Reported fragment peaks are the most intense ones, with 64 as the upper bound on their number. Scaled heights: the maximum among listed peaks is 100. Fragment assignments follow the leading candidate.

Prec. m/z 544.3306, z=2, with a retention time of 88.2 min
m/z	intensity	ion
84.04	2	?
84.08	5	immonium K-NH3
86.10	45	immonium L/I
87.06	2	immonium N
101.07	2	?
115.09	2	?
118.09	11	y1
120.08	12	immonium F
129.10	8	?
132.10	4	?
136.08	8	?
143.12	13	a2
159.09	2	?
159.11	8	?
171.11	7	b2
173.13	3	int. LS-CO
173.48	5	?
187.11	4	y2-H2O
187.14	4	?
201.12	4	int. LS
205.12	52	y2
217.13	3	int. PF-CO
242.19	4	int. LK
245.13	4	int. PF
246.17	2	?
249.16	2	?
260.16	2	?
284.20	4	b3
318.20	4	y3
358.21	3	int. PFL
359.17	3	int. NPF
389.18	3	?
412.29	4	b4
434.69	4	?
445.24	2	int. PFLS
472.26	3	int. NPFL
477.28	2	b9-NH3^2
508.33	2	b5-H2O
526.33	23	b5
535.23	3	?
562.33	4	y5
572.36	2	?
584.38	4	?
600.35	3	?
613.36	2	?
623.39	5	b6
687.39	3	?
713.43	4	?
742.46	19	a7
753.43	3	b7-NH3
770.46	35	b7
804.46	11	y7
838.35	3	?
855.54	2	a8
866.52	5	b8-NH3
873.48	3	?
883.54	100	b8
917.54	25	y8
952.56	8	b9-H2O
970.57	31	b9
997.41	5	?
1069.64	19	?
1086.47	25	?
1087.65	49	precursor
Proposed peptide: GLLKNPFLSV
Certainty: 0.99
Modifications: none; Monoisotopic mass: 1086.6437 Da; Precursor mass error: +2.7 ppm; Share of listed intensity explained: 80%; Bonds covered: 8 of 9; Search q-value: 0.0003; Protein match: ATP-dependent zinc metalloprotease YME1L1 (YME1L1, Q96TA2); Position in protein: 307-316; Residues the ladder does not order: G1-L2

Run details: Sample from Homo sapiens. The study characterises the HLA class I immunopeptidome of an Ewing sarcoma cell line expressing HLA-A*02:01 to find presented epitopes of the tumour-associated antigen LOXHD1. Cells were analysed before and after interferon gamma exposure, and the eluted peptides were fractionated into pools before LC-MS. Sample details: run type: fraction series; strain: SK-N-MC expressing HLA-A*02:01; material: cells; health: Ewing sarcoma; treatment: untreated; extract: HLA class I peptides (bb7.2 immunoprecipitation); fraction: 7. The peptides went into the measurement without being digested by a protease. The instrument was Orbitrap Fusion.